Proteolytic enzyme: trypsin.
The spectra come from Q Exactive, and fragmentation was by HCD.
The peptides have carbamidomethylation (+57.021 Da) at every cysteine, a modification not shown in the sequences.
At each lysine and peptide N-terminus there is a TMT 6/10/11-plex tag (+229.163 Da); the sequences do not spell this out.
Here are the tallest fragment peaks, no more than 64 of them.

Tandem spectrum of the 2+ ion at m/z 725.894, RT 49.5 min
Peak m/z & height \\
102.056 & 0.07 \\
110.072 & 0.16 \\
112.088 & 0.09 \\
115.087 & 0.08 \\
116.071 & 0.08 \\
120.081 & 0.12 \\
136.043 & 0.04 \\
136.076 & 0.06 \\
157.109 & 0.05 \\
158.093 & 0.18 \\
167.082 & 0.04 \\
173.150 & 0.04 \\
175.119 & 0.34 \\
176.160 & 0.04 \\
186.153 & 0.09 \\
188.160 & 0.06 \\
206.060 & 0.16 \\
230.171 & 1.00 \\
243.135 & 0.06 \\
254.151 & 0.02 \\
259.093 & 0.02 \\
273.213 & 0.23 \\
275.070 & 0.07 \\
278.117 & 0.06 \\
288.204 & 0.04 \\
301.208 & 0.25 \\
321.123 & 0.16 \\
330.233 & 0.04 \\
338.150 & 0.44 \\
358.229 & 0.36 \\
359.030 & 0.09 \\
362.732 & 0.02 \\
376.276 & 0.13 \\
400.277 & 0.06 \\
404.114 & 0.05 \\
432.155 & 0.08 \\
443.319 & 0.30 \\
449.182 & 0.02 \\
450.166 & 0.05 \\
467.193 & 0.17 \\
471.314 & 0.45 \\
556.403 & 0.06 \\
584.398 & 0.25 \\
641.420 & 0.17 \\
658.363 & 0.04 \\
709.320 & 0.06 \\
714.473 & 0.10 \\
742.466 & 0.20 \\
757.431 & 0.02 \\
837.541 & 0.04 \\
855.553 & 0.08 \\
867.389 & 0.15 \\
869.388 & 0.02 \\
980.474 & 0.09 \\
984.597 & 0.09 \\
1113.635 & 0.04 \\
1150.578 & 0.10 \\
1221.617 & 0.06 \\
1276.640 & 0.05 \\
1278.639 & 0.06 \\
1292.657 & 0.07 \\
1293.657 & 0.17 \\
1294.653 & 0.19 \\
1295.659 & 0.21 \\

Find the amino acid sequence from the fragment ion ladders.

The neutral mass calculated from the precursor m/z 725.894 and charge 2+ is 1449.773 Da.

Here is the y series, read from the C-terminus and starting from water plus a proton (19.018):
y1 175.119: +156.101 = R
y2 338.150: +163.031 = M(+31.99)
y3 467.193: +129.043 = E
y5 709.320: +242.127 = a gap consistent with E + L/I
y7 867.389: +158.069 = a gap consistent with A + S, or G + T
y8 980.474: +113.085 = L/I
y10 1150.578: +170.104 = a gap consistent with A + V, or G + L/I
Whole peptide (MH+) minus the last y ion: 300.20 = A with the terminal +229.16

The b series is read from the N-terminus and starts from a proton (1.007):
b1 301.208: +300.201 = A with the terminal +229.16
b2 358.229: +57.021 = G
b3 471.314: +113.085 = L/I
b4 584.398: +113.084 = L/I
b5 641.420: +57.022 = G
b6 742.466: +101.046 = T
b7 855.553: +113.087 = L/I
b8 984.597: +129.044 = E
b9 1113.635: +129.038 = E
Subtract the last b ion from the whole peptide (MH+, less water): 319.14 = residues left unassigned

The match is the peptide AGLLGTLEEM(+31.99)R. Its calculated mass is 1449.770 Da. The mass differences alone cannot distinguish L from I.

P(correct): 90%
Ions assigned:
| m/z | ion |
|---|---|
| 230.171 | whole tag |
| 471.314 | b3 |
| 338.150 | y2 |
| 358.229 | b2 |
| 175.119 | y1 |
| 443.319 | a3 |
| 584.398 | b4 |
| 301.208 | b1 |
| 273.213 | a1 |
| 742.466 | b6 |
| 158.093 | y1-NH3 |
| 641.420 | b5 |
| 467.193 | y3 |
| 321.123 | y2-NH3 |
| 867.389 | y7 |
| 1150.578 | y10 |
| 714.473 | a6 |
| 980.474 | y8 |
| 984.597 | b8 |
| 112.088 | imm. R-NH3 |
| 855.553 | b7 |
| 102.056 | imm. E |
| 556.403 | a4 |
| 709.320 | y5 |
| 243.135 | internal-LE |
| 157.109 | y1-H2O |
| 450.166 | y3-NH3 |
| 1113.635 | b9 |
| 837.541 | b7-H2O |
| 330.233 | a2 |
| 449.182 | y3-H2O |
| 259.093 | internal-EE |